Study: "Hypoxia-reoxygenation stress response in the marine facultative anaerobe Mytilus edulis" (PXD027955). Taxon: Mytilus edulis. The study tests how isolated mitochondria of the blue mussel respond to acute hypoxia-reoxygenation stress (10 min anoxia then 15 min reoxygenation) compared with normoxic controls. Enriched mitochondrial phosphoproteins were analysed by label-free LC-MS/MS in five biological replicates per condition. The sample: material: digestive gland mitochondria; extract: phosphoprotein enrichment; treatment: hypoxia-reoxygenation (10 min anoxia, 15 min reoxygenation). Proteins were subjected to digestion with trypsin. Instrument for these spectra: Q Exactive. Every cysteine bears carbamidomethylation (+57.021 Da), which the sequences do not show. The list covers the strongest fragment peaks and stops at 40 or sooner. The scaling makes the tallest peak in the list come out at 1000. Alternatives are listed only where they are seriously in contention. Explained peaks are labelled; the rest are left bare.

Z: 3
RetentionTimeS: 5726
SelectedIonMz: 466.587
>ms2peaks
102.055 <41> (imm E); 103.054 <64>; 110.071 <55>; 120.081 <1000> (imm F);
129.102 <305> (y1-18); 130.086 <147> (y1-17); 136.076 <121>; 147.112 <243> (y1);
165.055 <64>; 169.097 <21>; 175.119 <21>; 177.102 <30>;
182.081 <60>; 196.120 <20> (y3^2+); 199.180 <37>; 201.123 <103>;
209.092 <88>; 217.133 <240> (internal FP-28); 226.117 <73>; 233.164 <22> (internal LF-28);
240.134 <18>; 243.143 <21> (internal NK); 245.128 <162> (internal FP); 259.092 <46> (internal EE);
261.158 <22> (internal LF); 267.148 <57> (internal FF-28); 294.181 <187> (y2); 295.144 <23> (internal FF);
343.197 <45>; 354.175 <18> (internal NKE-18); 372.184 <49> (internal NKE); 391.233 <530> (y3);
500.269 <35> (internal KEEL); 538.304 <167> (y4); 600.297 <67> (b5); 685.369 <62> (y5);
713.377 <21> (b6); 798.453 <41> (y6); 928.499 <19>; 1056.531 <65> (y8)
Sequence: VNKEELFFPFK 0.99
PTMs: none
Calculated mass: 1396.7391 Da
Intensity explained: 81%
Cleavages seen: 7 of 10
Protein match: Small ribosomal subunit protein uS15m (MEDL_26192, A0A8S3S193)
Location: 90-100
Observed mass: 1396.739 Da
Order taken from the database: V1-K3